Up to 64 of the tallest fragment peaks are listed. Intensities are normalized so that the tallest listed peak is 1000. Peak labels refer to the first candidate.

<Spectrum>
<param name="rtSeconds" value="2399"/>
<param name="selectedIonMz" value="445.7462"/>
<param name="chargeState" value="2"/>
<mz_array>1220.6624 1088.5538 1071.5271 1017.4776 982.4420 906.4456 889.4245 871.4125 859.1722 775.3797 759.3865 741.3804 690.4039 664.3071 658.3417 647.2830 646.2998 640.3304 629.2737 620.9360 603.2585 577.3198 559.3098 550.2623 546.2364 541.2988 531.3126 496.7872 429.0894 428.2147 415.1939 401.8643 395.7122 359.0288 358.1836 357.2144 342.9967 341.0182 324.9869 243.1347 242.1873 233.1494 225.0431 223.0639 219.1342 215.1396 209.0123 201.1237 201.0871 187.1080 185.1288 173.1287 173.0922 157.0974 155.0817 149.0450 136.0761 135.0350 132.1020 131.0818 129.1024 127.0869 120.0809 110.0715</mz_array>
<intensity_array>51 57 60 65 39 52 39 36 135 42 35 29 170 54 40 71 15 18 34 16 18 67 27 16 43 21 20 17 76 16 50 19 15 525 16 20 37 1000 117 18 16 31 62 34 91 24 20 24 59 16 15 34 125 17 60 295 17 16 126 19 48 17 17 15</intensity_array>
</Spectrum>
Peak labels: 132.10 = y(1) | 233.15 = y(2) | 577.32 = y(5) | 690.40 = y(6) | 201.09 = b(2) | 658.34 = b(6) | 759.39 = b(7) | 215.14 = y(2)-H2O | 559.31 = y(5)-H2O | 640.33 = b(6)-H2O | 741.38 = b(7)-H2O | 173.09 = a(2)
Likeliest peptide: AEIKDTTL, 98%
Chemical formula: C38H67N9O15
Calculated mass: 889.4757 Da
Precursor error: +2.5 ppm
Bonds covered: 4 of 7
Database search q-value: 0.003
Source protein: Girdin (CCDC88A, Q3V6T2)
Residues: 845-852
Neutral mass: 889.478 Da
Stretches of unproven order: A1-E2, K4-T6
Further peaks fit a co-eluting peptide: REEMTKNQVSL, charge 3, m/z 445.56; its peaks: 219.13 = y(2) | 415.19 = b(3) | 546.24 = b(4) | 647.28 = b(5) | 775.38 = b(6) | 889.42 = b(7) | 1017.48 = b(8)

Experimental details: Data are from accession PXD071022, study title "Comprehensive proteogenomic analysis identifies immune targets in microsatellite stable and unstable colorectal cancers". Source species: Homo sapiens. Experimental condition: material: primary tumor tissue (colon); clinical group: colorectal adenocarcinoma; extract: HLA class I peptides (W6/32 immunoprecipitation). No protease was added before measurement. MS instrument: Orbitrap Ascend.